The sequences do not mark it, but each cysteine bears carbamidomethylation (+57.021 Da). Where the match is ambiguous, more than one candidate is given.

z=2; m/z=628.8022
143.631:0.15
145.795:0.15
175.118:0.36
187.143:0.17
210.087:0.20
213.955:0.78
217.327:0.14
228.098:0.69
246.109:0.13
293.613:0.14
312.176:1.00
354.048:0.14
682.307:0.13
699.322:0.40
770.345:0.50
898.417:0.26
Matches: {"GSTLQAGQSDHR": 0.99}
Mods: none
Elemental formula: C49H81N19O20
Calculated monoisotopic mass: 1255.5905 Da
Mass error: -0.5 ppm
Explained intensity: 62%
Species: Mycobacterium tuberculosis
Measured neutral mass: 1255.590 Da
Order not shown by the fragments: G1-T3, G7-D10
Peak labels:
ion	m/z
y1	175.118
b3-H2O	228.098
b3	246.109
y2	312.176
y6	699.322
y7	770.345
y8	898.417

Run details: The sample derives from Mycobacterium tuberculosis. Sample details: material: cells; medium: Middlebrook 7H9 with OADC; extract: whole-cell lysate, in-gel trypsin digest. Digestion protease: trypsin. Tandem mass spectra were obtained on Q Exactive.